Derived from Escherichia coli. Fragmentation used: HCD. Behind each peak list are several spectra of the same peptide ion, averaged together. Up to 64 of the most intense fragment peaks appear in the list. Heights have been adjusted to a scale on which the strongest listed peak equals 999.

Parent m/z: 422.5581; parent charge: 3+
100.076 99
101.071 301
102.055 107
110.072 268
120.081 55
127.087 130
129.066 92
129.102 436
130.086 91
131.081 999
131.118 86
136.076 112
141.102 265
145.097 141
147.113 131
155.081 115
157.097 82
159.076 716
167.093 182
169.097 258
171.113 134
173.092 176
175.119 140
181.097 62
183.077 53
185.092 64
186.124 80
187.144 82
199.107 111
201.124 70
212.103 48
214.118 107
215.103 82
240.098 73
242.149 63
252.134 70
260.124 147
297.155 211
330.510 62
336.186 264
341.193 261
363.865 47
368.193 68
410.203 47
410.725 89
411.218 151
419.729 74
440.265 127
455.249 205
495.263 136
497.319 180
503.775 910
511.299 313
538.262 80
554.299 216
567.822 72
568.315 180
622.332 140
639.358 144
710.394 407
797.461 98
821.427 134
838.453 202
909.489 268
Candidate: SATPAQAQAVH(cam)K [99%]
Intensity explained: 77%
Bond coverage: 10 of 11
Species: Escherichia coli
Order not shown by the fragments: S1-A2
Assigned peaks: 101.07 (immonium Q) | 110.07 (immonium H) | 129.10 (y1-H2O) | 130.09 (y1-NH3) | 131.08 (a2) | 141.10 (int(PA-CO)) | 145.10 (int(AT-CO)) | 147.11 (y1) | 155.08 (int(AT-H2O)) | 159.08 (b2) | 169.10 (int(PA)) | 171.11 (int(AV)) | 173.09 (int(AT)) | 181.10 (int(TP-H2O)) | 199.11 (int(TP)) | 260.12 (b3) | 297.16 (int(PAQ)) | 336.19 (y9^3+) | 341.19 (y2) | 368.19 (int(PAQA)) | 410.20 (b5-H2O) | 411.22 (y7-NH3^2+) | 419.73 (y7^2+) | 440.27 (y3) | 455.25 (y8^2+) | 495.26 (y9-NH3^2+) | 503.78 (y9^2+) | 511.30 (y4) | 538.26 (b6-H2O) | 554.30 (y10^2+) | 622.33 (y5-NH3) | 639.36 (y5) | 710.39 (y6) | 821.43 (y7-NH3) | 838.45 (y7) | 909.49 (y8)